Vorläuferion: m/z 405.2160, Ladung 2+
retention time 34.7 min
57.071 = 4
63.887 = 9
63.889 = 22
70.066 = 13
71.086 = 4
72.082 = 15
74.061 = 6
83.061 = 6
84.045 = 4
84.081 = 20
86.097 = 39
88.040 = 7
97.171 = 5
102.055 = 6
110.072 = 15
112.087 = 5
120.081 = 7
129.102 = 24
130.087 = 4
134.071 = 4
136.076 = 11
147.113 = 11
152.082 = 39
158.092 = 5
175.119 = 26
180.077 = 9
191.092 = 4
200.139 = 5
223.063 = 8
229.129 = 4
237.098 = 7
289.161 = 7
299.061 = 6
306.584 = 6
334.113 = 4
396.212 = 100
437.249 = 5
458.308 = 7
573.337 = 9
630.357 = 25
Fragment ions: y1 +R 175.119 | y4 +VIA 458.308 | y5 +D 573.337 | y6 +G 630.357 | b1 +(ac)-H 180.077 | b2 +G 237.098 | y1-NH3 158.092 | y2-NH3 229.129 | b3-H2O 334.113 | a1 152.082 | parent-H2O++ 396.212 | Imm-V 72.082 | Imm-L/I 86.097 | Imm-D 88.040 | Imm-H 110.072 | Imm-R-NH3 112.087
Possible identities:
- (ac)-HGDVIAR, probability 85%
Modified residues: acetylation on the N-terminus
Mass error: -2.1 ppm
Share of listed intensity explained: 61%
Protein: Spectrin alpha chain (alpha-Spec, P13395)
Order taken from the database: V4-A6

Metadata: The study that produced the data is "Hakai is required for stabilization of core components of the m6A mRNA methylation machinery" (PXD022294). Species of origin: Drosophila melanogaster. Experimental condition: strain: S2R+; material: cells; genotype: control knockdown (lacZ dsRNA). The protease here was trypsin. MS instrument: Q Exactive Plus | fragmentation: HCD.